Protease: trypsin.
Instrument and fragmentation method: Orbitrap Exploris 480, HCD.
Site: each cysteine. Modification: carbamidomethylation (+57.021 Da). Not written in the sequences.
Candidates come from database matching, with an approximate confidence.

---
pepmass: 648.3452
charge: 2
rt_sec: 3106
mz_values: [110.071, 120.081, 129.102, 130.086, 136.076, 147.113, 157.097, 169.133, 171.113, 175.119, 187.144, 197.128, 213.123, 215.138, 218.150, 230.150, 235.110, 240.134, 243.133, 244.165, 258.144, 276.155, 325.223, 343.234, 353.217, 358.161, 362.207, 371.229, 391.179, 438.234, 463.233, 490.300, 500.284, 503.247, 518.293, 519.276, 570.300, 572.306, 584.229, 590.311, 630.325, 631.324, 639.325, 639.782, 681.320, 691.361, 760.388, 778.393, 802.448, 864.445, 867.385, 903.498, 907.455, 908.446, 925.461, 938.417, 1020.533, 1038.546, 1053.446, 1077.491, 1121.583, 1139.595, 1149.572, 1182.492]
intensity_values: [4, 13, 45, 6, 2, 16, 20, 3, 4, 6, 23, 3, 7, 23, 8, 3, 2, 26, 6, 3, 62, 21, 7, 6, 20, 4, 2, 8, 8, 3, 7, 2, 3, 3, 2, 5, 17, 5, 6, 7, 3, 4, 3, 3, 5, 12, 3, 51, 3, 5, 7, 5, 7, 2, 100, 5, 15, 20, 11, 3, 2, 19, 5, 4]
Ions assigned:
- immonium F, 120.08
- a2, 129.10
- y1-NH3, 130.09
- y1, 147.11
- b2, 157.10
- int TI-CO, 187.14
- int TI-H2O, 197.13
- int TI, 215.14
- a3, 230.15
- b3-H2O, 240.13
- b3, 258.14
- y2, 276.16
- a4, 343.23
- b4-H2O, 353.22
- int TIF, 362.21
- b4, 371.23
- y3, 391.18
- y8^2+, 463.23
- a5, 490.30
- b5-H2O, 500.28
- b5, 518.29
- y4, 519.28
- y10^2+, 570.30
- y5-H2O, 572.31
- y5, 590.31
- y6, 691.36
- y7-H2O, 760.39
- y7, 778.39
- y8-H2O, 907.46
- y8, 925.46
- b10, 1020.53
- y9, 1038.55
- y10-H2O, 1121.58
- y10, 1139.60
- b11, 1149.57
What it could be:
1. GVTIFSTAKDEK: confident
Molecular formula: C57H94N14O20
Monoisotopic mass: 1294.6769 Da
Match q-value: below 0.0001
Order taken from the database: G1-V2
Probably mixed in: IEDAGEGADGFSK (2+, m/z 648.29): b2 243.13, b3 358.16, y4 438.23, y7 681.32, y9 867.39, y10 938.42, y11 1053.45, y12 1182.49